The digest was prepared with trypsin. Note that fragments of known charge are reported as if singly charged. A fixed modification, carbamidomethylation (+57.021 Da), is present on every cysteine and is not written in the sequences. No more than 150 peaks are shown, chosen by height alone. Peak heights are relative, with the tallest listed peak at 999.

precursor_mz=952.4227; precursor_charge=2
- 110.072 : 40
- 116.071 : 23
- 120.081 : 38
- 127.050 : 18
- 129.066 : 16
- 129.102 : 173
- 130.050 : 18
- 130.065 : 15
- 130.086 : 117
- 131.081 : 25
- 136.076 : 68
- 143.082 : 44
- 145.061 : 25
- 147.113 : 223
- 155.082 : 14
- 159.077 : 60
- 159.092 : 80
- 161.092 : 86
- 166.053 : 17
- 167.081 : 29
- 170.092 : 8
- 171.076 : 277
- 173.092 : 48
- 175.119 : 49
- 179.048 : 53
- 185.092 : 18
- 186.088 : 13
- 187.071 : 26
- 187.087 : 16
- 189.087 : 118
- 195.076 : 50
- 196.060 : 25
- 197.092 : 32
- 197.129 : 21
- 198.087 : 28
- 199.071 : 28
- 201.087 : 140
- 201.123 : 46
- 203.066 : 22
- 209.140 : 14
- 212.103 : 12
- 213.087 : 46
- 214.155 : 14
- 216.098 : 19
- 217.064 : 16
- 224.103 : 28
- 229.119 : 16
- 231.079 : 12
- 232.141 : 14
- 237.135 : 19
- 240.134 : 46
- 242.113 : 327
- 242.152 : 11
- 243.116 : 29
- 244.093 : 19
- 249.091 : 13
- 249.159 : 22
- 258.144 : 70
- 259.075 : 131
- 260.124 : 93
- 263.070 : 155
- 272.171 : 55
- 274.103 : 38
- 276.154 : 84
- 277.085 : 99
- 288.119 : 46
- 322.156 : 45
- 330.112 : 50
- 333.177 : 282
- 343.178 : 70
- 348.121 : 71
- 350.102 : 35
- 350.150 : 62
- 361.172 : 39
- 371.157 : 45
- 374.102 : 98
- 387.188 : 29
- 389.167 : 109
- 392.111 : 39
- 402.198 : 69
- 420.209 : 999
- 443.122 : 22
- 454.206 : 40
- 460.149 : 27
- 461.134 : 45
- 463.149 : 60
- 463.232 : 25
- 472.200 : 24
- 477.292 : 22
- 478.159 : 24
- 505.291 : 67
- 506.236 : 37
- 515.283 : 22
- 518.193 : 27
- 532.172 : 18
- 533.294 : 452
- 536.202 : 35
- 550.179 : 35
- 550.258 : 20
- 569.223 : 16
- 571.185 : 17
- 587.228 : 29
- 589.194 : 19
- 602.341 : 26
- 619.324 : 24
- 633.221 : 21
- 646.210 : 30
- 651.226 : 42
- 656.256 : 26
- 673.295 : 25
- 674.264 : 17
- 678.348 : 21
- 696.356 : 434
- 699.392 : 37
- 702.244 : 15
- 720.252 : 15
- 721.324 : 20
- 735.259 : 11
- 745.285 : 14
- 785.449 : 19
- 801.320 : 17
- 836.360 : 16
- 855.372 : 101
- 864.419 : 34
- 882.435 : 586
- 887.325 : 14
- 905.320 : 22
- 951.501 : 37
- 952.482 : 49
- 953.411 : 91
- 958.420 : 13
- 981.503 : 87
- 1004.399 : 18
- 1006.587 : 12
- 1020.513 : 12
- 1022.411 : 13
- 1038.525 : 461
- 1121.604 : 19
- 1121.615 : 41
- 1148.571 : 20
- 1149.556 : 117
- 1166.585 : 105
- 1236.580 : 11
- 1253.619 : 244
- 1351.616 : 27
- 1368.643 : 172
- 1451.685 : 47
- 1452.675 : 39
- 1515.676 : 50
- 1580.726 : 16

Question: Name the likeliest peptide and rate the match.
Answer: TSAEM[Oxidation]DSQGVWYISGEK, 99%

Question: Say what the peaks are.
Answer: {"127.05": "SG-H2O internal", "129.10": "y1-H2O", "130.09": "y1-NH3", "131.08": "SA-CO internal", "136.08": "imm. Y", "145.06": "SG internal", "147.11": "y1", "159.08": "SA internal", "159.09": "imm. W", "161.09": "a2", "171.08": "b2-H2O", "173.09": "AE-CO internal", "186.09": "QG internal", "187.07": "GE internal", "189.09": "b2", "198.09": "SQ-H2O internal", "201.09": "AE internal", "201.12": "IS internal", "203.07": "DS internal", "216.10": "SQ internal", "242.11": "b3-H2O", "243.12": "b3-H2O 13C", "249.09": "EM[Oxidation]-CO internal", "258.14": "y2-H2O", "259.08": "EM[Oxidation]-H2O internal", "260.12": "b3", "263.07": "M[Oxidation]D internal", "274.10": "SGE internal", "276.15": "y2", "277.09": "EM[Oxidation] internal", "288.12": "SAE internal", "322.16": "WY-CO internal", "330.11": "AEM[Oxidation]-H2O internal", "333.18": "y3", "343.18": "GVW internal", "348.12": "AEM[Oxidation] internal", "350.10": "M[Oxidation]DS internal", "350.15": "WY internal", "361.17": "a4", "371.16": "b4-H2O", "374.10": "EM[Oxidation]D-H2O internal", "387.19": "ISGE internal", "389.17": "b4", "392.11": "EM[Oxidation]D internal", "402.20": "y4-H2O", "420.21": "y4", "463.15": "AEM[Oxidation]D internal", "463.23": "WYI internal", "472.20": "b5-CH4SO", "478.16": "M[Oxidation]DSQ internal", "515.28": "y5-H2O", "518.19": "b5-H2O", "533.29": "y5", "536.20": "b5", "587.23": "b6-CH4SO", "633.22": "b6-H2O", "651.23": "b6", "674.26": "b7-CH4SO", "678.35": "y6-H2O", "696.36": "y6", "720.25": "b7-H2O", "864.42": "y7-H2O", "882.44": "y7", "981.50": "y8", "1004.40": "b10-H2O", "1020.51": "y9-H2O", "1022.41": "b10", "1038.53": "y9", "1148.57": "y10-H2O", "1149.56": "y10-NH3", "1166.59": "y10", "1236.58": "y11-NH3", "1253.62": "y11", "1351.62": "y12-NH3", "1368.64": "y12", "1451.69": "y13-CH4SO", "1515.68": "y13", "1580.73": "y14-CH4SO"}

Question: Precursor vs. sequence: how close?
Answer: The deviation from the calculated m/z of 952.4226 is +0.2 ppm.

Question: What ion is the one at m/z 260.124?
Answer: The m/z 260.124 peak is b3, meaning the first 3 residues (TSA), charge 1+.